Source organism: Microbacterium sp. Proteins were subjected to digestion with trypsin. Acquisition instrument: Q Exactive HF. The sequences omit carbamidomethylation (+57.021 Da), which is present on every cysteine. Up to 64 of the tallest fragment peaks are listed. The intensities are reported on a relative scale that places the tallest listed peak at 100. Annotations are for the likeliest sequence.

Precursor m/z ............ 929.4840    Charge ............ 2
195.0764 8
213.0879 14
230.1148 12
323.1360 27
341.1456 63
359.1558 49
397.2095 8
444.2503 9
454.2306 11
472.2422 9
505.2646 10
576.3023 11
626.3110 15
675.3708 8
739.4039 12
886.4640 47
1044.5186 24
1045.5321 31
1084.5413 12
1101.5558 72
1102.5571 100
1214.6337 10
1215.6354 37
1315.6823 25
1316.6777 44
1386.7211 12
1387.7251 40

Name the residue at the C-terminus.
Residue: lysine (K).

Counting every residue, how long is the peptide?
Peptide length = 18 residues.

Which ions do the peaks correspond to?
b2-H2O: 213.0879
int(TQ): 230.1148
b3-H2O: 341.1456
b3: 359.1558
b4-H2O: 454.2306
b4: 472.2422
y4: 505.2646
y5: 576.3023
b6-H2O: 626.3110
y6: 675.3708
b7-H2O: 739.4039
y8: 886.4640
y10: 1044.5186
y11-NH3: 1084.5413
y11: 1101.5558
y12: 1214.6337
y13: 1315.6823
y14: 1386.7211

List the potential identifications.
ETQIATLGGTPNVAEQTK [0.99]

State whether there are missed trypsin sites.
No site was missed.